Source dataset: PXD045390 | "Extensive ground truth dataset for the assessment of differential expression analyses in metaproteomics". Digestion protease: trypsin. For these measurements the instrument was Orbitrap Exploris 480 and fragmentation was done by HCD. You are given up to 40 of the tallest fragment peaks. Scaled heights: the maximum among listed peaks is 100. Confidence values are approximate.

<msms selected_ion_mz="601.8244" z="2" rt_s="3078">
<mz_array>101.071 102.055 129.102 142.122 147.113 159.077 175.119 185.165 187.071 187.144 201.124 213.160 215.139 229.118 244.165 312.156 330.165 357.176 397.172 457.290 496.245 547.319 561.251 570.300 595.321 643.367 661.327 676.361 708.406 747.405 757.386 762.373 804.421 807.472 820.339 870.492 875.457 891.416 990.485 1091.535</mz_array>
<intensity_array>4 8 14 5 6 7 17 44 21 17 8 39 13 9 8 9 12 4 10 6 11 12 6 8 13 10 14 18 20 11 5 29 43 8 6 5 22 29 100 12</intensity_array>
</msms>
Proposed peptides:
1. LVVETGNSVER, probability 99%
Chemical formula: C50H87N15O19
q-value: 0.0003
Order not fixed by the main ion series: L1-V2, G6-E10
Assignments: y1 at 175.119, y6 at 661.327, y7 at 762.373, y8 at 891.416, y9 at 990.485, b2 at 213.160, a2 at 185.165, internal-TG at 159.077, internal-VE-28 at 201.124, internal-VE at 229.118, E immonium at 102.055
Likely interfering peptide: LTDAGAETAISR (2+, m/z 602.81): b2 at 215.139, b3 at 330.165, y5 at 547.319, y6 at 676.361, y7 at 747.405, y8 at 804.421, y9 at 875.457, y11 at 1091.535